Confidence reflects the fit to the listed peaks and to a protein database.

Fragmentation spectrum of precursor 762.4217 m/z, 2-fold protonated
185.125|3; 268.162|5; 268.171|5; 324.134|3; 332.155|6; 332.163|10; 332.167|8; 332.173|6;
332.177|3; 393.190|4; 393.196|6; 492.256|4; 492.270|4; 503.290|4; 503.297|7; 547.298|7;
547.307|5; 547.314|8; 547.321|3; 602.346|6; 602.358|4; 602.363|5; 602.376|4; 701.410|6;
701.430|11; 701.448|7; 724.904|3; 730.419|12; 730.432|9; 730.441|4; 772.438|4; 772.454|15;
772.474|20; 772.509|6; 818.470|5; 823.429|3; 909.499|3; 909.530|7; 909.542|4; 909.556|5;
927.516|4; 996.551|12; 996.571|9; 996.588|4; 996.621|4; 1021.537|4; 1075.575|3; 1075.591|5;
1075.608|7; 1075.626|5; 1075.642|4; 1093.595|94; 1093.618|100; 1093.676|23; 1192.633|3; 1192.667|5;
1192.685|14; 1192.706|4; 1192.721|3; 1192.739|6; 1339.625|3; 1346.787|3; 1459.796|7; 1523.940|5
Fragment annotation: 503.297: y5, 602.363: y6, 701.430: y7, 772.474: y8, 909.530: y9, 996.551: y10, 1093.618: y11, 547.307: y11++, 1192.685: y12, 185.125: b2, 332.163: b3, 823.429: b8, 1021.537: b10, 724.904: b14++, 1075.608: y11-H2O, 730.419: precursor-CH4SO++, 393.190: internal-PSHA, 492.256: internal-PSHAV
Best hit: LAM(ox)VPSHAVVARTVG
Posterior probability: 99%
Modified residues: oxidation on M3; Formula: C66H114N20O19S; Calculated mass: 1522.8290 Da; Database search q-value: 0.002; Protein: Serotransferrin (TF, Q29443); Taxon: Bos taurus; Residues whose order the peaks leave open: L1-A2, A11-V14

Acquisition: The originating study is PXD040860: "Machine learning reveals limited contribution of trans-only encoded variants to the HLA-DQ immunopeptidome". The sample is from Homo sapiens. Sample conditions: run type: fraction series; strain: IHW09043; material: HLA-homozygous B lymphoblastoid cells; medium: RPMI with 15% fetal bovine serum and sodium pyruvate; extract: HLA-DQ-bound peptides (SPVL3 antibody affinity eluate); fraction: RP-HPLC fraction 19. Prep note: protease digestion skipped. Measurements were performed with TripleTOF 5600 as the instrument.